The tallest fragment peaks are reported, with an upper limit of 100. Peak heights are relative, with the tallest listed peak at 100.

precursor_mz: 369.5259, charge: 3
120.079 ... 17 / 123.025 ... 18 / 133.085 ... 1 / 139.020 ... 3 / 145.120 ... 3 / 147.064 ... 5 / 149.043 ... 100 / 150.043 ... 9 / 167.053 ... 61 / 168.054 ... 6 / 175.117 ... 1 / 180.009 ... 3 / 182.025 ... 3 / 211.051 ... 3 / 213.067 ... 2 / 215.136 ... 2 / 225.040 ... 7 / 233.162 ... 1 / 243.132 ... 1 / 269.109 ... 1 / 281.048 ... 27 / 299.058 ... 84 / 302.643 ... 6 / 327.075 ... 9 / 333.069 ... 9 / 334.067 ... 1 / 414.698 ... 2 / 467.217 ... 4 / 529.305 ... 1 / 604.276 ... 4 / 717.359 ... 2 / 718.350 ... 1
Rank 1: FLEIHYER - 90%
PTMs: none | Calculated mass: 1105.5556 Da | Precursor error: +0.2 ppm | Matched intensity: 9% | Bonds covered: 4 of 7 | Neutral mass: 1105.556 Da | Order taken from the database: F1-E3, Y6-E7
Fragment annotation: Imm-F = 120.079; y1 = 175.117; a2 = 233.162; y4++ = 302.643; y6-H2O++ = 414.698; y3 = 467.217; y4 = 604.276; y5 = 717.359

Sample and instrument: The study identifies Nicotiana benthamiana proteins that bind RNA fragments or signal sequences involved in selective small-RNA accumulation. RNA baits were used to trap interacting proteins, which were then identified by LC-MS/MS. The sample: organism: Nicotiana benthamiana. Digested with trypsin. Run on Orbitrap Exploris 480, fragmented with HCD.